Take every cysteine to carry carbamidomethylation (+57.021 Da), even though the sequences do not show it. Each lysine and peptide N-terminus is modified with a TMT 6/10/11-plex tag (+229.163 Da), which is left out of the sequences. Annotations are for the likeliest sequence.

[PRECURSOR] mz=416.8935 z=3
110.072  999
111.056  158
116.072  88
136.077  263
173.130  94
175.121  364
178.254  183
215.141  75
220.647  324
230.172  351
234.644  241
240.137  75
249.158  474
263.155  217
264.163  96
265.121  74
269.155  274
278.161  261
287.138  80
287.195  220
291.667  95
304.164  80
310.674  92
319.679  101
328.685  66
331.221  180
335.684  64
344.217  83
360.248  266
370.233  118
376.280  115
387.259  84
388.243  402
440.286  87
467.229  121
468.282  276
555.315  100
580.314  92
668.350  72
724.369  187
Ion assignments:
y(1)	175.121
y(2)	304.164
y(3)	467.229
y(4)	580.314
y(6)	724.369
b(1)	287.195
b(2)	388.243
b(3)(2+)	263.155
b(4)(2+)	291.667
y(2)-NH3	287.138
b(2)-H2O	370.233
a(2)	360.248
immonium H	110.072
immonium Y	136.077
cleaved tag	230.172
Proposed peptide: GTHGSLYER
P(correct): 99%
Precursor mass error: +10.0 ppm; Explained intensity: 51%; Cleavages seen: 8 of 8; Protein: ABC transporter related (Dhaf_0112, B8FZ98); Position in protein: 708-716; Species: Desulfitobacterium hafniense; Precursor neutral mass: 1247.659 Da; Stretches of unproven order: none

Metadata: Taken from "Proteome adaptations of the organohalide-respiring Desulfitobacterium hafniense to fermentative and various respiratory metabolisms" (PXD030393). The analysed material came from Desulfitobacterium hafniense DCB-2. Conditions of this sample: strain: DCB-2; material: cells; extract: OFF-Gel peptide fraction; fraction: 09. Digestion: trypsin. Recorded with HCD fragmentation (instrument: Orbitrap Fusion Lumos).